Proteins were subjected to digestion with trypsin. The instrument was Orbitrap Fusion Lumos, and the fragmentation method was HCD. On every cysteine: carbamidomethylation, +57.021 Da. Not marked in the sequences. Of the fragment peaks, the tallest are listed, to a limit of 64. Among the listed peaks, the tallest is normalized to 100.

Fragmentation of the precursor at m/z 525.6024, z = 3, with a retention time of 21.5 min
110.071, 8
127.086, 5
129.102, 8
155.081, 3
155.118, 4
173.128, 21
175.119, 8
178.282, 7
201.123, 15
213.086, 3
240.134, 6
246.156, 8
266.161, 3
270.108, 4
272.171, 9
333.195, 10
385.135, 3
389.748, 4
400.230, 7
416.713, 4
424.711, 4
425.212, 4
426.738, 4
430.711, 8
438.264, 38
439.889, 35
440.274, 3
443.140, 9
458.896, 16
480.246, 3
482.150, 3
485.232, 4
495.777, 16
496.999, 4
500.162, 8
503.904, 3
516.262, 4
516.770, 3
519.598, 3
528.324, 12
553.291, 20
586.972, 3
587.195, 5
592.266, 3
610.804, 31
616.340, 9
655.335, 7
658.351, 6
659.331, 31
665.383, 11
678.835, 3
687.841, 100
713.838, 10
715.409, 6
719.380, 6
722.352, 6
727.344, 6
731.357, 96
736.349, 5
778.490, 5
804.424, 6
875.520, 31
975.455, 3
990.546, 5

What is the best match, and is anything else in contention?
  LSGPDDDPLHKQPR (99%)

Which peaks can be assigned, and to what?
ion	m/z
Imm-H	110.071
GP-CO internal	127.086
GP internal	155.081
a2	173.128
y1	175.119
b2	201.123
PD internal	213.086
b3-H2O	240.134
HK internal	266.161
GPD internal	270.108
y2	272.171
y5++	333.195
GPDD internal	385.135
y3	400.230
y7++	438.264
y11+++	439.889
PDDD internal	443.140
y12+++	458.896
y8++	495.777
prec-H2O+++	519.598
y4	528.324
y9++	553.291
y10++	610.804
y11++	659.331
y5	665.383
y12-H2O++	678.835
y12++	687.841
y13-H2O++	722.352
y13++	731.357
y7	875.520
y8	990.546